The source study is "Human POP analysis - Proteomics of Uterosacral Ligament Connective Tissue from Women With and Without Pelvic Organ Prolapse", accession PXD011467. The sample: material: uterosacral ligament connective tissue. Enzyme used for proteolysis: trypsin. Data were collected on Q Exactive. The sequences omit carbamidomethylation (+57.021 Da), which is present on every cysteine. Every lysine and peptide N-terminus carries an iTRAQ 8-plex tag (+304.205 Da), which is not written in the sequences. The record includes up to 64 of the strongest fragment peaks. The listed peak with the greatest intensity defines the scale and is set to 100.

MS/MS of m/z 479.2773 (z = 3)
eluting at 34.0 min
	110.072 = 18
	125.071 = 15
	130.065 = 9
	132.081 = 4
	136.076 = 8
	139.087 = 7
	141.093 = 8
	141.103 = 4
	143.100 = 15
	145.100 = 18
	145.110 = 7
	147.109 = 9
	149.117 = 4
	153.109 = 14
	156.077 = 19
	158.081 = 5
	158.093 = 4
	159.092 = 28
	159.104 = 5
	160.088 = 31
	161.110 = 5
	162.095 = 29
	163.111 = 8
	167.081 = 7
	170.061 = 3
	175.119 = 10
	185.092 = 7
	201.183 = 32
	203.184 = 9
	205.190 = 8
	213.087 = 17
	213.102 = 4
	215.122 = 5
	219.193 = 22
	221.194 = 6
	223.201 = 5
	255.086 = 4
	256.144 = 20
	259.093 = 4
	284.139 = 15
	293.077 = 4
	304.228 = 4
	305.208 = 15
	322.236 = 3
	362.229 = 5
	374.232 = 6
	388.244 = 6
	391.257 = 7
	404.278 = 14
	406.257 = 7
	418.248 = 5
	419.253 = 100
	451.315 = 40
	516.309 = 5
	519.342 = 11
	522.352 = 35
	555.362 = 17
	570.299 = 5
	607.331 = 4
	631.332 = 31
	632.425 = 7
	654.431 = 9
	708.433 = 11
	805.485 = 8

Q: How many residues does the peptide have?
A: It has 7 residues.

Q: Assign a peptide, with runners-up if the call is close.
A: NPDPWAK
Estimated confidence: very high
Close rivals: -

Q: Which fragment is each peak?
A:
ion	m/z
imm(W)	159.092
intact tag	305.208
a_1	391.257
b_1	419.253
y_1	451.315
b_2	516.309
y_2	522.352
b_3	631.332
y_3	708.433
y_4	805.485

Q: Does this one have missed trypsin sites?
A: None were missed.

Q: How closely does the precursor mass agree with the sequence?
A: Theoretical m/z = 479.2766, thus error = +1.4 ppm.